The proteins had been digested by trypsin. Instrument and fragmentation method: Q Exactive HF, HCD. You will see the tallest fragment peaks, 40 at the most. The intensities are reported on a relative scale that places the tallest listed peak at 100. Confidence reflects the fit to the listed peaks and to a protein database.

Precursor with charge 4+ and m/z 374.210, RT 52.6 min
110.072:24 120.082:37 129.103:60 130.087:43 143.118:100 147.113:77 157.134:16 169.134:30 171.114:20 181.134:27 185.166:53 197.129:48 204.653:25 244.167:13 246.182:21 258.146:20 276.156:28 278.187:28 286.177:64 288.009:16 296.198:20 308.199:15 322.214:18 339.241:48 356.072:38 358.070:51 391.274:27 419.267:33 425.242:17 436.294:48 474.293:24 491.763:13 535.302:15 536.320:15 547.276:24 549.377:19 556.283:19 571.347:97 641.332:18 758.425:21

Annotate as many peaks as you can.
y1 (147.113), y2 (246.182), y6 (758.425), y8²⁺ (491.763), y9²⁺ (556.283), y11²⁺ (641.332), y1-H2O (129.103), y1-NH3 (130.087), y9-H2O²⁺ (547.276), a2 (185.166), Imm-H (110.072), Imm-F (120.082)

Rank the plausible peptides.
{"VLGIESHHDFLVK": 0.99}

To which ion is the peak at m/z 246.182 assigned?
The peak at m/z 246.182 is the ion y2, which here means the last 2 residues (VK), charge 1+.

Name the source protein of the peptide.
Armadillo repeat-containing X-linked protein 3 (ARMCX3, Q9UH62), residues 347 to 359.

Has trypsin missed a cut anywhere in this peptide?
It has none.